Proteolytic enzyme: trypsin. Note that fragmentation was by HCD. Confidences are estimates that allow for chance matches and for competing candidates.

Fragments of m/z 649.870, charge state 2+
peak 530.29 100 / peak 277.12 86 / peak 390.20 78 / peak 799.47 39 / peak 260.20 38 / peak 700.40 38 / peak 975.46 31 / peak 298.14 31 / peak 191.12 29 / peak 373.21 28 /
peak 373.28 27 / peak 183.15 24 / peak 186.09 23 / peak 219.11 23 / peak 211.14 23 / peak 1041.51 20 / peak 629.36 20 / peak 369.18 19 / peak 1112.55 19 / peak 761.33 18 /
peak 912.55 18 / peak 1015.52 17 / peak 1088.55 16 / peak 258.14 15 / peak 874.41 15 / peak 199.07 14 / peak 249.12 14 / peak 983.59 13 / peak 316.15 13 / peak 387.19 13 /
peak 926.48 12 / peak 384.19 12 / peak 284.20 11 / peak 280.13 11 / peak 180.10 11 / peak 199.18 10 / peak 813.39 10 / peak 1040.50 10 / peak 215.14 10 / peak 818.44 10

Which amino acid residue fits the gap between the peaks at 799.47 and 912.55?
It works out to 113.08, which fits leucine or isoleucine (L/I) (residue mass 113.08).

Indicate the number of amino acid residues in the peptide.
Peptide length = 13 residues.

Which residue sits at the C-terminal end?
K, lysine.

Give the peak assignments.
199.07	b2-H2O
258.14	y2-NH3
284.20	internal VAL
298.14	b3-H2O
316.15	b3
369.18	b4-H2O
384.19	internal PSAQ
387.19	b4
530.29	y5
629.36	y6
700.40	y7
799.47	y8
912.55	y9
983.59	y10

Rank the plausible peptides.
ESVALVAVPSAQK
Certainty: confident, 99%
Probable second peptide in the scan: IPLTIADSDPEK [z=2] - b2 211.14, y3 373.21, y7 761.33, y8 874.41, b9 926.48, y9 975.46, y10 1088.55